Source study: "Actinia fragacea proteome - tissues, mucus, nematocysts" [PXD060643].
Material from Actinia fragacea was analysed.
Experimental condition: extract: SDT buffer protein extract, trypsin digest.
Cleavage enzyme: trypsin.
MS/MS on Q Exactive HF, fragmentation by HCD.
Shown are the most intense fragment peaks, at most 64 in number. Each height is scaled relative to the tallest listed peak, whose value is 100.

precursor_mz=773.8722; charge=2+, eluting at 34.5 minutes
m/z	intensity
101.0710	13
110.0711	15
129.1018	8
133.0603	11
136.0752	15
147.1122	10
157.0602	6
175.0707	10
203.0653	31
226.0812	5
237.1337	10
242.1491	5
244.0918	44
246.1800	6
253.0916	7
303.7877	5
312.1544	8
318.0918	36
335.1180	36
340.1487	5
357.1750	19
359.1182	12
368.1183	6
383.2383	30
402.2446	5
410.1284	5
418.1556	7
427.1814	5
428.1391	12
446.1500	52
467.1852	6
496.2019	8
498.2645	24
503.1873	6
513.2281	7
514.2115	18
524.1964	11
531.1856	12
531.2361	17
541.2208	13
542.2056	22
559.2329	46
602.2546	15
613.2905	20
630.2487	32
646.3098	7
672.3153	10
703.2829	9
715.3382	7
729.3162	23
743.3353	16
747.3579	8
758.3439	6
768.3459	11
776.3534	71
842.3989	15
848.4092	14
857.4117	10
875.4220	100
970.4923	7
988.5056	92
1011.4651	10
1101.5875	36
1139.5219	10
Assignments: y1 +K (147.1122) | y2 +V (246.1800) | y3 +H (383.2383) | y4 +D (498.2645) | y5 +D (613.2905) | y6 +Y (776.3534) | y7 +V (875.4220) | y8 +I (988.5056) | y9 +L (1101.5875) | b2 +SD (203.0653) | b3 +D (318.0918) | b4 +Q (446.1500) | b5 +L (559.2329) | b6 +I (672.3153) | y1-H2O (129.1018) | y6-H2O (758.3439) | y7-H2O (857.4117) | y8-H2O (970.4923) | b4-H2O (428.1391) | b5-H2O (541.2208) | b5-NH3 (542.2056) | a2 (175.0707) | a4 (418.1556) | a5 (531.2361) | HV internal (237.1337) | QL internal (242.1491) | DQ internal (244.0918) | DH internal (253.0916) | DQL internal (357.1750) | DDQ internal (359.1182) | DDH internal (368.1183) | DDHV internal (467.1852) | Imm-Q (101.0710) | Imm-H (110.0711) | Imm-Y (136.0752)
Possible sequences:
- SDDQLIVYDDHVK, firm, 99%
PTMs: none
Elemental formula: C67H103N17O25
Precursor mass error: -0.8 ppm
Matched intensity: 72%
Termini: one end was not made by the enzyme